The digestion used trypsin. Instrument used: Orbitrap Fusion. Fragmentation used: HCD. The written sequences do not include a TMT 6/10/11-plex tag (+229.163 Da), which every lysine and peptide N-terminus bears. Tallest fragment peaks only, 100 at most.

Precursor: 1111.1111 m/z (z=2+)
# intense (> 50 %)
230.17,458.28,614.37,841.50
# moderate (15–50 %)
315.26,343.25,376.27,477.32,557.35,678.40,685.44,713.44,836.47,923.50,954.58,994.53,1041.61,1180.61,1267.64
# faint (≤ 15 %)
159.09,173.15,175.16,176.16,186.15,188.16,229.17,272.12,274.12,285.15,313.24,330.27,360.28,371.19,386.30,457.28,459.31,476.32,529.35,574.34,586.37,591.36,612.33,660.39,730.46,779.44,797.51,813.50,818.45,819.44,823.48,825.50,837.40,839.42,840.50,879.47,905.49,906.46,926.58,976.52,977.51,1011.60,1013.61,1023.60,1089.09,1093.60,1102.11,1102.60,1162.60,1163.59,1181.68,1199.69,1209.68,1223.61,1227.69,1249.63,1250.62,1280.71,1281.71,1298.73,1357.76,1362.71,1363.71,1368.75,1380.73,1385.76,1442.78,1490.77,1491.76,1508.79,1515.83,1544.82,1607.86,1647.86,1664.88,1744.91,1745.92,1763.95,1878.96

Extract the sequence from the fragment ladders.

Neutral mass 2220.208 Da (precursor m/z 1111.1111, 2+).

Series: y; read from: C-terminus; start: water plus a proton (19.018):
y1 376.27: +357.25 = K(+229.16)
y2 477.32: +101.05 = T
y3 591.36: +114.04 = N
y4 678.40: +87.04 = S
y5 779.44: +101.04 = T
y6 836.47: +57.03 = G
y7 923.50: +87.03 = S
y8 994.53: +71.03 = A
y9 1180.61: +186.08 = W
y10 1267.64: +87.03 = S
y11 1380.73: +113.09 = L/I
y12 1508.79: +128.06 = Q
y13 1607.86: +99.07 = V
y14 1664.88: +57.02 = G
y15 1763.95: +99.07 = V
y16 1878.96: +115.01 = D
The whole peptide (MH+) lies 342.25 above the last y ion, matching L/I with the terminal +229.16

b ions in order from the N-terminus, measured from a proton (1.007):
b1 343.25: +342.24 = L/I with the terminal +229.16
b2 458.28: +115.03 = D
b3 557.35: +99.07 = V
b4 614.37: +57.02 = G
b5 713.44: +99.07 = V
b6 841.50: +128.06 = Q
b7 954.58: +113.08 = L/I
b8 1041.61: +87.03 = S
b9 1227.69: +186.08 = W
b10 1298.73: +71.04 = A
b11 1385.76: +87.03 = S
b12 1442.78: +57.02 = G
b? 1744.91: +302.13 = a gap that this step does not resolve
Beyond the last b ion, up to the whole peptide (MH+, less water): 458.29 = a gap consistent with K(+229.16) + T

The matching sequence is LDVGVQLSWASGTSNTK, which has a calculated mass of 2220.216 Da. These steps cannot tell L from I.

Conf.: 99%
Annotated peaks:
376.27 → y(1)
477.32 → y(2)
591.36 → y(3)
678.40 → y(4)
779.44 → y(5)
836.47 → y(6)
923.50 → y(7)
994.53 → y(8)
1180.61 → y(9)
1267.64 → y(10)
1380.73 → y(11)
1508.79 → y(12)
1607.86 → y(13)
1664.88 → y(14)
1763.95 → y(15)
1878.96 → y(16)
343.25 → b(1)
458.28 → b(2)
557.35 → b(3)
614.37 → b(4)
713.44 → b(5)
841.50 → b(6)
954.58 → b(7)
1041.61 → b(8)
1227.69 → b(9)
1298.73 → b(10)
1385.76 → b(11)
1442.78 → b(12)
1744.91 → b(15)
459.31 → y(2)-18
574.34 → y(3)-17
660.39 → y(4)-18
818.45 → y(6)-18
819.44 → y(6)-17
905.49 → y(7)-18
906.46 → y(7)-17
976.52 → y(8)-18
977.51 → y(8)-17
1162.60 → y(9)-18
1163.59 → y(9)-17
1249.63 → y(10)-18
1250.62 → y(10)-17
1362.71 → y(11)-18
1363.71 → y(11)-17
1490.77 → y(12)-18
1491.76 → y(12)-17
1647.86 → y(14)-17
1745.92 → y(15)-18
823.48 → b(6)-18
1023.60 → b(8)-18
1209.68 → b(9)-18
1280.71 → b(10)-18
1281.71 → b(10)-17
315.26 → a(1)
529.35 → a(3)
586.37 → a(4)
685.44 → a(5)
813.50 → a(6)
926.58 → a(7)
1013.61 → a(8)
1199.69 → a(9)
1357.76 → a(11)
1102.11 → p-18^2
1102.60 → p-17^2
272.12 → internal DVG
274.12 → internal SW
285.15 → internal GVQ
371.19 → internal DVGV
159.09 → imm. W
230.17 → tag ion